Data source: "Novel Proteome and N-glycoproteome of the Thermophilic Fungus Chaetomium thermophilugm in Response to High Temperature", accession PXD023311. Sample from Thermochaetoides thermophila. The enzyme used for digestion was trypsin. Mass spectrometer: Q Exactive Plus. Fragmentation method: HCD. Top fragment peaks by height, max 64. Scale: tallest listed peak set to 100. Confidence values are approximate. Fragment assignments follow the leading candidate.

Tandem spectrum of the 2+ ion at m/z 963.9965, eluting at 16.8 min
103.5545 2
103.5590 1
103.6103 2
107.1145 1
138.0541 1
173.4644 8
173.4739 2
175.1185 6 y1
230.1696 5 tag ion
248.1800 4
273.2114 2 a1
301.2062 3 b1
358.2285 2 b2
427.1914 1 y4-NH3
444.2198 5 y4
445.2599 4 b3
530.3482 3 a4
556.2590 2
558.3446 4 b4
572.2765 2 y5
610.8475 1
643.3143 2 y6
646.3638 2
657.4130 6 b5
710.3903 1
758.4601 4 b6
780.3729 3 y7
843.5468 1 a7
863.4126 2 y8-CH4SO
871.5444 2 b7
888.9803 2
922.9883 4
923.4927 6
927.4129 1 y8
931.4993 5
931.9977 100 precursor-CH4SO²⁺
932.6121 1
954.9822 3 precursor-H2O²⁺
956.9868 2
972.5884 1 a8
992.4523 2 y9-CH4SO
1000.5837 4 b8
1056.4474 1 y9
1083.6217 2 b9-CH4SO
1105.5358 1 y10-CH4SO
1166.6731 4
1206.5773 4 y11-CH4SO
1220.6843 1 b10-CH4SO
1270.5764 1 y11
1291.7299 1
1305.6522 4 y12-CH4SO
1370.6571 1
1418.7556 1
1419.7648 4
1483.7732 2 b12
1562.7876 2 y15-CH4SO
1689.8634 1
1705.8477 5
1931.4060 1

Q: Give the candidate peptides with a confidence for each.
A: [+229.1629]-AGSIVTIEM[+15.9949]HAQPGDR
Assignment confidence: 0.99

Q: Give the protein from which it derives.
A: lytic cellulose monooxygenase (C4-dehydrogenating) (CTHT_0022130, G0S408, Chaetomium thermophilum), residues 72 to 87.

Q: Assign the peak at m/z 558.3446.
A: Peak at m/z 558.3446, assigned b4: the first 4 residues (AGSI), charge 1+.

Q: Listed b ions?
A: b1, b2, b3, b4, b5, b6, b7, b8 and b12.